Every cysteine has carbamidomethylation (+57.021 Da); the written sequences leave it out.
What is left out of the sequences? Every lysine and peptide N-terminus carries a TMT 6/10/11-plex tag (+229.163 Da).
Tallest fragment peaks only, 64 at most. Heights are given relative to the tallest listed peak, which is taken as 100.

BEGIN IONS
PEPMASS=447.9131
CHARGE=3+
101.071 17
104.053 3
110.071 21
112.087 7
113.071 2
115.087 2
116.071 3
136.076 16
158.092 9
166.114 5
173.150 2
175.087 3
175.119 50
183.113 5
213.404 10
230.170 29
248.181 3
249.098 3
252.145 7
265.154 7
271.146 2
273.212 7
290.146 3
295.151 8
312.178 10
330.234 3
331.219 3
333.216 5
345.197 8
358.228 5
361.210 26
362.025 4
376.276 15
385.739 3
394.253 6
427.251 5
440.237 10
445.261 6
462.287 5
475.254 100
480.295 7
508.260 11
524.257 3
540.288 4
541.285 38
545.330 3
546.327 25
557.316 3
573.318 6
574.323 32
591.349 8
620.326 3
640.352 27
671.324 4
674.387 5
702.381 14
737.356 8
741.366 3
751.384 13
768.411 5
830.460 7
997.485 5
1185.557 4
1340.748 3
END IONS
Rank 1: MNVQVTQHR
ID confidence: very strong, 99%
Runners-up: none found
Modifications: only the fixed ones
Elemental formula: C53[13C]4H97N18[15N]O16S
Theoretical neutral mass: 1340.7186 Da
Matched intensity: 68%
Bonds covered: 8 of 8
From protein: Zinc finger protein 638 (ZNF638, Q14966)
Location: 69-77
Organism: Homo sapiens
Observed mass: 1340.717 Da
Marked peaks: 175.119 = y1 +R, 312.178 = y2 +H, 440.237 = y3 +Q, 541.285 = y4 +T, 271.146 = y4^2, 640.352 = y5 +V, 768.411 = y6 +Q, 361.210 = b1 +M, 475.254 = b2 +N, 574.323 = b3 +V, 702.381 = b4 +Q, 158.092 = y1-NH3, 295.151 = y2-NH3, 524.257 = y4-NH3, 751.384 = y6-NH3, 333.216 = a1, 546.327 = a3, 674.387 = a4, 101.071 = immonium Q, 104.053 = immonium M, 110.071 = immonium H, 112.087 = immonium R-NH3, 230.170 = intact tag

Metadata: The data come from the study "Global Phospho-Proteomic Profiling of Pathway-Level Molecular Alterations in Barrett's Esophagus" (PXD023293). The material is from Homo sapiens. Pilot study mapping proteome and phosphoproteome changes in Barrett's esophagus lesions versus paired adjacent normal squamous tissue and biopsies from non-Barrett's patients. Two cohorts of ten biopsies each (discovery, deeply fractionated; validation, shallow) were TMT-multiplexed, with phosphopeptide enrichment. Experimental condition: material: esophageal biopsy; multiplexed: Barrett's esophagus, paired adjacent normal and non-Barrett's control biopsies. Protease: trypsin. Mass spectrometer: Q Exactive HF-X. The peak lists were processed by MaxQuant, which moves fragments of known charge to their 1+ m/z.